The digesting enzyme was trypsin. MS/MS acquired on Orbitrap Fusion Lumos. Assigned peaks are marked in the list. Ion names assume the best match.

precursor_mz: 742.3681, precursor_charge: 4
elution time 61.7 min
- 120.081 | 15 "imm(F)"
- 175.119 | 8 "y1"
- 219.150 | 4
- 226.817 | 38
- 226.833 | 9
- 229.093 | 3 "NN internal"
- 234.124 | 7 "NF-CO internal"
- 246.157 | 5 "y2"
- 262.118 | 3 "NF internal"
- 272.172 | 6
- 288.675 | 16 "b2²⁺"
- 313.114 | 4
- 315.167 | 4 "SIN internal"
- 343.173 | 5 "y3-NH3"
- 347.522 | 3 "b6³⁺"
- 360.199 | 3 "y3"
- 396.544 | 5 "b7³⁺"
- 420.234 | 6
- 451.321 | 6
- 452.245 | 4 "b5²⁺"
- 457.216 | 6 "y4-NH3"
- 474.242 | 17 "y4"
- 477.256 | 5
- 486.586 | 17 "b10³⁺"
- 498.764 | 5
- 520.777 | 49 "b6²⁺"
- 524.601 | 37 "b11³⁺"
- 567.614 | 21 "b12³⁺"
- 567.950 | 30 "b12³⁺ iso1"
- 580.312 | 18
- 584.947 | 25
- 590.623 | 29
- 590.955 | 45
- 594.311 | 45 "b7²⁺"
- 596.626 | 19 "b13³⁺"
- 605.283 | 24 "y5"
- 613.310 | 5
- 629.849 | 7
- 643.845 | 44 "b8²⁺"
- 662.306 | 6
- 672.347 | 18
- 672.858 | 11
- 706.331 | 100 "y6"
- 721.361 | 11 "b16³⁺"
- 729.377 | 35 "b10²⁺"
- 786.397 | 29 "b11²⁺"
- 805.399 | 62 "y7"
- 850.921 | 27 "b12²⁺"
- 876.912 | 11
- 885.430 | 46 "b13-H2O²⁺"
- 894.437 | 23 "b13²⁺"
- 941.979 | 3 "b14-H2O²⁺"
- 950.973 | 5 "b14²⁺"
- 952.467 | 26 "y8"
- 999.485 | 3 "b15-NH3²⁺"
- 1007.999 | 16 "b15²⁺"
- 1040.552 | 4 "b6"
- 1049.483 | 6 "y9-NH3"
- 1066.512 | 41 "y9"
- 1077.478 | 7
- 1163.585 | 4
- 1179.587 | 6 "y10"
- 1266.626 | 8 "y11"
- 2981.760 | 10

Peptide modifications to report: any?
Yes, the peptide has a TMTpro tag on the N-terminus.

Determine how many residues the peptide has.
A total of 23 residues.

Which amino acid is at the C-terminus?
Arginine (R)

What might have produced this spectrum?
(tmtpro)-RDPETHFVGNNESINFVTMNNAR (secure, 99%)

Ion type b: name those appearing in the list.
b2, b5, b6, b7, b8, b10, b11, b12, b13, b14, b15 and b16.

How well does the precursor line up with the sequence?
m/z (calc) = 742.3679; error = +0.3 ppm.